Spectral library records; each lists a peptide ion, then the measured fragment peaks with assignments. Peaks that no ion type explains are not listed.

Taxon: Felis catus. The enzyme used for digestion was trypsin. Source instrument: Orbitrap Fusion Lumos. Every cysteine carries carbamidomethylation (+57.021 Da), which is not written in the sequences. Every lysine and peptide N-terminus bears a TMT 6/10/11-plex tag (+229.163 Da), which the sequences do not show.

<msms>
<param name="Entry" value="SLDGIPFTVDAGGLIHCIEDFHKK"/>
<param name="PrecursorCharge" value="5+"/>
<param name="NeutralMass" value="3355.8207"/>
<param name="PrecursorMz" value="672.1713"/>
<x>110.071 120.080 230.170 328.165 346.176 376.275 509.333 545.313 557.973 566.846 602.334 631.369 687.423 687.910 695.055 715.419 733.398 766.419 767.926 800.104 836.455 892.998 1006.556 1042.077 1099.592</x>
<I>12 72 29 14 11 23 15 26 14 9 100 13 43 13 15 87 32 13 33 21 54 17 13 10 9</I>
<label>"H immonium" "F immonium" "whole tag" "internal PFT-H2O" "internal PFT" "y(1)" "y(4)^2" "b(3)" "y(9)^3" "y(5)^2" "b(4)" "y(6)^2" "a(5)" "y(7)^2" "y(14)^3" "b(5)" "y(15)^3" "y(16)^3" "y(8)^2" "y(17)^3" "y(9)^2" "y(10)^2" "y(13)^2" "y(14)^2" "y(15)^2"</label>
</msms>
Confidence in the match: 0.99

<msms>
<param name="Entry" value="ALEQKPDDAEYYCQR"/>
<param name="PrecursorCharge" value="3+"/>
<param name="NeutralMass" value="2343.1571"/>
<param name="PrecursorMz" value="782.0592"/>
<x>136.075 175.118 230.169 273.211 286.151 301.206 414.290 446.180 514.827 543.332 620.866 626.269 671.389 678.380 713.899 776.057 778.420 789.332 837.392 859.950 901.418 941.483 989.409 1104.434 1316.512</x>
<I>13 31 100 13 8 19 13 12 55 15 60 7 14 93 8 10 40 16 12 31 9 16 69 43 46</I>
<label>"Y immonium" "y(1)" "whole tag" "a(1)" "y(2)-NH3" "b(1)" "b(2)" "y(3)-NH3" "b(5)^2" "b(3)" "b(7)^2" "y(4)" "b(4)" "b(8)^2" "b(9)^2" "precursor-H2O^3" "b(10)^2" "y(5)" "y(11)^2" "b(11)^2" "y(12)^2" "b(12)^2" "y(7)" "y(8)" "y(10)"</label>
</msms>
Confidence in the match: 0.99

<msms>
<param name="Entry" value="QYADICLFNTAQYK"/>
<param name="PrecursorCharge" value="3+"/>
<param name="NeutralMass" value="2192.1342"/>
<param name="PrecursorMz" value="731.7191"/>
<x>101.071 120.080 133.043 136.075 216.097 230.170 330.234 358.229 376.275 539.337 592.330 650.368 667.398 707.355 725.712 738.432 820.437 839.484 936.490 952.471 953.524 980.468 1093.553</x>
<I>10 37 17 19 11 55 9 13 75 60 20 23 44 100 10 38 65 22 13 18 15 65 40</I>
<label>"Q immonium" "F immonium" "C(cam) immonium" "Y immonium" "internal NT" "whole tag" "a(1)" "b(1)" "y(1)" "y(2)" "b(3)" "y(3)-NH3" "y(3)" "b(4)" "precursor-H2O^3" "y(4)" "b(5)" "y(5)" "y(6)-NH3" "a(6)" "y(6)" "b(6)" "b(7)"</label>
</msms>
Confidence in the match: 0.99

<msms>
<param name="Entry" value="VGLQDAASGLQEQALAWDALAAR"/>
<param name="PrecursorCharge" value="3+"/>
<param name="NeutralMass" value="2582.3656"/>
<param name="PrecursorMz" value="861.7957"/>
<x>101.071 159.091 171.112 175.118 230.169 240.097 258.108 299.172 317.193 386.259 499.343 501.314 616.340 627.402 742.428 802.419 813.469 873.455 884.500 971.531 986.539 1028.553 1057.573 1113.642 1141.639 1185.637 1269.705 1314.686</x>
<I>22 22 15 43 70 16 30 13 25 22 38 82 31 22 93 79 63 95 93 41 66 100 65 19 52 23 17 37</I>
<label>"Q immonium" "W immonium" "internal GL" "y(1)" "whole tag" "internal QE-H2O" "internal QE" "internal GLQ" "y(3)" "b(2)" "b(3)" "y(5)" "y(6)" "b(4)" "b(5)" "y(7)" "b(6)" "y(8)" "b(7)" "b(8)" "y(9)" "b(9)" "y(10)" "a(10)" "b(10)" "y(11)" "b(11)" "y(12)"</label>
</msms>
Confidence in the match: 0.99

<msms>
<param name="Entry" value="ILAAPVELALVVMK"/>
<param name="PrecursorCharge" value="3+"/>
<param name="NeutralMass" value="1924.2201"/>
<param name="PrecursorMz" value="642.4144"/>
<x>102.054 169.133 185.128 185.163 197.128 213.159 230.169 243.133 284.195 314.169 326.170 343.253 376.275 456.337 507.315 527.374 598.411 606.383 705.451 794.531 818.534 889.573 895.580 923.573 1036.660 1107.695</x>
<I>6 2 5 4 5 3 16 2 2 2 25 4 47 6 59 16 87 74 41 25 17 7 3 100 5 11</I>
<label>"E immonium" "internal PV-CO" "internal LA" "internal LV-CO" "internal PV" "internal LV" "whole tag" "internal EL" "internal ALV" "internal ELA" "internal PVE" "b(1)" "y(1)" "b(2)" "y(2)" "b(3)" "b(4)" "y(3)" "y(4)" "b(6)" "y(5)" "y(6)" "a(7)" "b(7)" "b(8)" "b(9)"</label>
</msms>
Confidence in the match: 0.99

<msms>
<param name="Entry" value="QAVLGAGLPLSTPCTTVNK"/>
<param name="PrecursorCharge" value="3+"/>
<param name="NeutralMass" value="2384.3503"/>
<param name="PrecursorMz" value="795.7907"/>
<x>183.148 186.086 211.143 230.094 230.169 258.090 280.165 298.175 330.233 341.127 358.228 359.137 376.275 399.223 429.265 460.184 473.291 490.317 500.337 515.781 524.786 528.333 575.311 589.386 641.417 690.433 698.438 723.895 741.482 769.475 791.480 826.496 911.586 939.580 951.510 1030.550 1031.544 1048.563 1149.609 1149.720 1236.643 1319.786 1446.775</x>
<I>18 2 12 5 17 10 17 5 2 2 7 5 15 2 12 3 3 36 3 3 11 27 3 18 20 16 21 2 3 19 19 100 16 78 11 2 3 62 5 4 6 2 4</I>
<label>"internal LP-CO" "internal GAG" "internal LP" "internal PC-CO" "whole tag" "internal PC" "internal PLS-H2O" "internal PLS" "a(1)" "internal TPC-H2O" "b(1)" "internal TPC" "y(1)" "internal PLST" "b(2)" "internal TPCT" "y(2)-NH3" "y(2)" "a(3)" "y(7)-H2O^2" "y(7)^2" "b(3)" "y(8)^2" "y(3)" "b(4)" "y(4)" "b(5)" "y(11)^2" "a(6)" "b(6)" "y(5)" "b(7)" "a(8)" "b(8)" "y(6)" "y(7)-H2O" "y(7)-NH3" "y(7)" "y(8)" "b(10)" "y(9)" "b(12)-H2O" "y(11)"</label>
</msms>
Confidence in the match: 0.99